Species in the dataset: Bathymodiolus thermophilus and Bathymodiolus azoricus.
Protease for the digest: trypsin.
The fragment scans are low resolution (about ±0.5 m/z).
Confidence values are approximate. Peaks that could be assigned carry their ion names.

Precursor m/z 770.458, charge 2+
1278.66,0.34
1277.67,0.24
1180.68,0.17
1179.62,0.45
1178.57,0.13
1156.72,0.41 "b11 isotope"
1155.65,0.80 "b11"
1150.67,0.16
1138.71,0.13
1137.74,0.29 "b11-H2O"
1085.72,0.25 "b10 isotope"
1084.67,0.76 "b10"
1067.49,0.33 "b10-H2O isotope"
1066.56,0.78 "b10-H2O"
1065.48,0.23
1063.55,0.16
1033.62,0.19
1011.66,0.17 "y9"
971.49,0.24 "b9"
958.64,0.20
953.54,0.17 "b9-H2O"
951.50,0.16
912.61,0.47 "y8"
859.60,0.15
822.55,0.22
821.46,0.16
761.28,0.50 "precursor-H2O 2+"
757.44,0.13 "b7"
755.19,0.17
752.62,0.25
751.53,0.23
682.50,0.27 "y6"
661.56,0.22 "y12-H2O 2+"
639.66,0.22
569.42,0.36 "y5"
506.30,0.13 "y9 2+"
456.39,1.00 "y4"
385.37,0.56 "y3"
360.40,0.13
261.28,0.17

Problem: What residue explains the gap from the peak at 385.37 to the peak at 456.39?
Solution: For a gap of 71.02, the match is alanine (A), with residue mass 71.04.

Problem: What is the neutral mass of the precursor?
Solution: 1538.901 Da; that is (m/z − 1.00728) times 2.

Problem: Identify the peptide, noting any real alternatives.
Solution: TVINTVETLIAPLR (very strong)

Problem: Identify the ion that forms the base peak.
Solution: The m/z 456.39 peak is y4, meaning the last 4 residues (APLR), charge 1+.